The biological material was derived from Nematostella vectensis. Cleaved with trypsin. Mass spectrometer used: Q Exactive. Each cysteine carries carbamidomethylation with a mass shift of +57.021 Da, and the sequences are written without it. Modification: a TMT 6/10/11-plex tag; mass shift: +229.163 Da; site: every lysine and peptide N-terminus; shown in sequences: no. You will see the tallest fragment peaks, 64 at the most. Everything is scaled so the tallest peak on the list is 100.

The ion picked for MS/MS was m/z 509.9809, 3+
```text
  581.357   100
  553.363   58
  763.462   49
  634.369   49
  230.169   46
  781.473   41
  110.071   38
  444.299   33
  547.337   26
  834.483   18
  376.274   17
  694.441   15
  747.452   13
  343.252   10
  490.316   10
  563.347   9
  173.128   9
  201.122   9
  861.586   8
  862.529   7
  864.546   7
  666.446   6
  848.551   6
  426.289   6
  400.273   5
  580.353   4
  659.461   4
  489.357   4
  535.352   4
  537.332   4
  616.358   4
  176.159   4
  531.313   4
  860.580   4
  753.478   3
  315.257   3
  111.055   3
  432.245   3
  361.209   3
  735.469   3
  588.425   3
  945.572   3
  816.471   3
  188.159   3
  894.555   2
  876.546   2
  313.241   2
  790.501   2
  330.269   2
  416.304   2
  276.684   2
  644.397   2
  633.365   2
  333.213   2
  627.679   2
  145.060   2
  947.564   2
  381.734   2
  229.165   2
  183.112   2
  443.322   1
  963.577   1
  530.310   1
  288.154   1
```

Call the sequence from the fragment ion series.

The precursor ion (m/z 509.9809, charge 3+) has a neutral mass of 1526.921 Da.

Here is the y series, read from the C-terminus and starting from water plus a proton (19.018):
y1 376.274: +357.256 = K(+229.16)
y2 490.316: +114.042 = N
y3 547.337: +57.021 = G
y4 634.369: +87.032 = S
y5 747.452: +113.083 = L/I
y6 834.483: +87.031 = S
y7 947.564: +113.081 = L/I
Last y -> MH+ (whole peptide): 580.36 = an unassigned stretch

In the b series, reading runs from the N-terminus and begins at a proton (1.007):
b1 343.252: +342.245 = L/I with the terminal +229.16
b2 444.299: +101.047 = T
b3 581.357: +137.058 = H
b4 694.441: +113.084 = L/I
b5 781.473: +87.032 = S
b6 894.555: +113.082 = L/I

The matching sequence is LTHLSLSGNK, which has a calculated mass of 1526.919 Da. The ladders do not distinguish L from I.

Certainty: almost certain, 99%
Peak annotations:
- 110.071: Imm-H
- 145.060: int(SG)
- 173.128: int(LS-CO)
- 183.112: int(LS-H2O)
- 201.122: int(LS)
- 230.169: whole tag
- 288.154: int(SLS)
- 315.257: a1
- 343.252: b1
- 376.274: y1
- 416.304: a2
- 426.289: b2-H2O
- 444.299: b2
- 490.316: y2
- 530.310: y3-NH3
- 547.337: y3
- 553.363: a3
- 563.347: b3-H2O
- 581.357: b3
- 616.358: y4-H2O
- 634.369: y4
- 666.446: a4
- 694.441: b4
- 747.452: y5
- 753.478: a5
- 763.462: b5-H2O
- 781.473: b5
- 816.471: y6-H2O
- 834.483: y6
- 876.546: b6-H2O
- 894.555: b6
- 947.564: y7
- 963.577: b7-H2O